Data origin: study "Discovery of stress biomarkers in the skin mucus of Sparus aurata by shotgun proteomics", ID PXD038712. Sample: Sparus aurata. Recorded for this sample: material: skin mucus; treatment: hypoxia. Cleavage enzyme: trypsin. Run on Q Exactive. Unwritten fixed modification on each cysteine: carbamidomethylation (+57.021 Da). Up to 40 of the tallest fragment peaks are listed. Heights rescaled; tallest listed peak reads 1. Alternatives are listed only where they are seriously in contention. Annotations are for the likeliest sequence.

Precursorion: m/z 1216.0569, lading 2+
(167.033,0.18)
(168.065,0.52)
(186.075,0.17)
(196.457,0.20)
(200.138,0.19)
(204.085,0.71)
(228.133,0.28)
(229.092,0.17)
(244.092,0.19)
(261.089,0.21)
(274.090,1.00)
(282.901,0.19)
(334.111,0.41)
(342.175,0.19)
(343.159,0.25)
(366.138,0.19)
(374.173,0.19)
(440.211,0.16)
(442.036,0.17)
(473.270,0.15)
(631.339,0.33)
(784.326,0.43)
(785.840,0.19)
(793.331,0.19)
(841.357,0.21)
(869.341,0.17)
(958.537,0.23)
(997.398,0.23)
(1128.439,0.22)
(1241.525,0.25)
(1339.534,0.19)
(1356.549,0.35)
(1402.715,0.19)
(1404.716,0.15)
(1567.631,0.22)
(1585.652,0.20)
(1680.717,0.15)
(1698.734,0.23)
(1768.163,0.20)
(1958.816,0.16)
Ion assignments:
mz,ion
473.27,y4
869.34,b7
997.40,b8
1128.44,b9
1241.53,b10
1356.55,b11
1585.65,b13
793.33,b13++
1698.73,b14
1958.82,b16
228.13,y2-H2O
342.18,y3-H2O
343.16,y3-NH3
1339.53,b11-NH3
1567.63,b13-H2O
784.33,b13-H2O++
1680.72,b14-H2O
841.36,b14-NH3++
374.17,int. LME
Likeliest peptide: EENLDMHQMLDQTLMELNNL 0.90
Modifications: none; Mass error: +5.2 ppm; Explained intensity: 42%; Bond coverage: 8 of 19; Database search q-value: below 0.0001; Protein match: Tropomyosin 1 (TPM1, A0A671XSS9); Taxon: Sparus aurata; Order taken from the database: E1-H7, Q12-T13, M15-E16, L17-L20